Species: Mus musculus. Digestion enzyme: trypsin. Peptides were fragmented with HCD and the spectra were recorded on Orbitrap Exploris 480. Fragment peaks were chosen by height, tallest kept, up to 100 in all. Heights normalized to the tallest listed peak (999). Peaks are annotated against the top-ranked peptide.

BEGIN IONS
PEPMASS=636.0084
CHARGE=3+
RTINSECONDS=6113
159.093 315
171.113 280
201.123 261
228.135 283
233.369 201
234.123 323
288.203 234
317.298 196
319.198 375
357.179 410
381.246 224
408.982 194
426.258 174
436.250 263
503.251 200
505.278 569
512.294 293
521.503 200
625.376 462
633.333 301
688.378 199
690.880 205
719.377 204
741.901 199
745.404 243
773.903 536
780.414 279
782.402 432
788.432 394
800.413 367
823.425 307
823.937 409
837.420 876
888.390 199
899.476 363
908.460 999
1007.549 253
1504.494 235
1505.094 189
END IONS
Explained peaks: 159.09 = imm. W | 171.11 = internal VA | 228.14 = b2 | 319.20 = y3 | 357.18 = b3 | 505.28 = y4 | 633.33 = y5 | 780.41 = y6 | 782.40 = b7-H2O | 800.41 = b7 | 837.42 = y7 | 899.48 = b8 | 908.46 = y8 | 1007.55 = y9
Suggested sequence: LNEIKDSVVAGFQWATK
Certainty: very strong
PTMs: none | Error: +2.0 ppm | Protein: Elongation factor 2 (Eef2, P58252) | Position in protein: 672-688 | Protein's organism: Mus musculus | Precursor neutral mass: 1905.003 Da | Termini: one end was not made by the enzyme | Order taken from the database: L1-N2, I4-S7, A15-K17